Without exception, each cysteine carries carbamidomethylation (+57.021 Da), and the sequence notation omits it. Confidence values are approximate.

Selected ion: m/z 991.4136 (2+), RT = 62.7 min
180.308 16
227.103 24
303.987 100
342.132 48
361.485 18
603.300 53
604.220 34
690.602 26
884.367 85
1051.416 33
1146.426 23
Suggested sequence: DVPEDFDIDM[Oxidation]DAPETEK 0.60
Measured neutral mass: 1980.813 Da
Marked peaks: {"y5": 603.30, "y9": 1051.42, "y15(2+)": 884.37, "int PED": 342.13}

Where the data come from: Sampled organism(s): Danio rerio. Sample conditions: material: photoreceptor outer segments (retina); genotype: bbs1 knockout; time: adult, 5 months; extract: sucrose gradient enriched outer segments. Protein cleavage by trypsin. Data were collected with HCD fragmentation on Q Exactive HF.